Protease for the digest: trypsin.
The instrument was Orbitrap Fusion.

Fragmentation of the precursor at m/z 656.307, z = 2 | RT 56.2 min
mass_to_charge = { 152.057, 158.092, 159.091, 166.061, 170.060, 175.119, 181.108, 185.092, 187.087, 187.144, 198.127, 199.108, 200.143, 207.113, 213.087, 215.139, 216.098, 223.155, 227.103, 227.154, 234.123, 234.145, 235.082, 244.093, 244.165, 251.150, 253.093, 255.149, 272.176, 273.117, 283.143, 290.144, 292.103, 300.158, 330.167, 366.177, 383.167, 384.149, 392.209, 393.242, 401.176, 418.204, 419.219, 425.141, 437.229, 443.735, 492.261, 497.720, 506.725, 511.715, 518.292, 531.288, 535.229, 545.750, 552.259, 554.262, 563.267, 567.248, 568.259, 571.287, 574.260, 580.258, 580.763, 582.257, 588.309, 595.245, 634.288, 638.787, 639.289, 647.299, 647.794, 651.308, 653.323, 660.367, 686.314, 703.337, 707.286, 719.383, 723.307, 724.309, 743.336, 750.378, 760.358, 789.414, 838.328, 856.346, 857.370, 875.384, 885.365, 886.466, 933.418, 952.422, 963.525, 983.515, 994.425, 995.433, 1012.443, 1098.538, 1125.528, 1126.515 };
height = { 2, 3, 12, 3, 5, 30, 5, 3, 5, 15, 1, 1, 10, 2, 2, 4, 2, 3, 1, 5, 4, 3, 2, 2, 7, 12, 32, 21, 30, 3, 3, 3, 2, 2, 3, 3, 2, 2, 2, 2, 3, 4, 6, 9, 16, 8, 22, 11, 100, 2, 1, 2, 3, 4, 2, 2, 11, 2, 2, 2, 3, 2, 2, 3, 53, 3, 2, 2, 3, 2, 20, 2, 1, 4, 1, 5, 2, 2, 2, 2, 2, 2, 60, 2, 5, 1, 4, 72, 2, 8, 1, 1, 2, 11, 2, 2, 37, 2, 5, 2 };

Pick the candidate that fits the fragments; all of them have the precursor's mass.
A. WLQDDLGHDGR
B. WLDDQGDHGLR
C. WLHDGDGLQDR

Answer C: WLHDGDGLQDR. A count of matched b and y ions gives 5 for A, 5 for B and 15 for C.

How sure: 99%
Peaks accounted for: y9++ (506.73); y8 (875.38); y7 (760.36); y5 (588.31); y9 (1012.44); internal HD (253.09); y1 (175.12); a2 (272.18); precursor-NH3++ (647.79); b3 (437.23); W immonium (159.09); internal LH (251.15); y9-H2O++ (497.72); y10++ (563.27); internal HDGD (425.14); b3-H2O (419.22); y10 (1125.53); y6 (703.34); y3 (418.20); y8-H2O (857.37); y2 (290.14); internal LHD (366.18); y3-NH3 (401.18); y1-NH3 (158.09); y2-NH3 (273.12); internal LH-CO (223.16); y10-H2O++ (554.26); y7-NH3 (743.34); y4 (531.29); internal QD-CO (216.10); y9-H2O iso1 (995.43); b4 (552.26); y9-H2O (994.43); precursor-H2O++ (647.30); b6 (724.31); y5-NH3 (571.29); internal QD (244.09); y6-NH3 (686.31)
Probably mixed in: TLDPPEAAANVSK (2+, m/z 656.84): b2 (215.14); y2 (234.15); b3 (330.17); y5 (518.29); y7 (660.37); y8 (789.41); y9 (886.47); y10 (983.52); y11 (1098.54)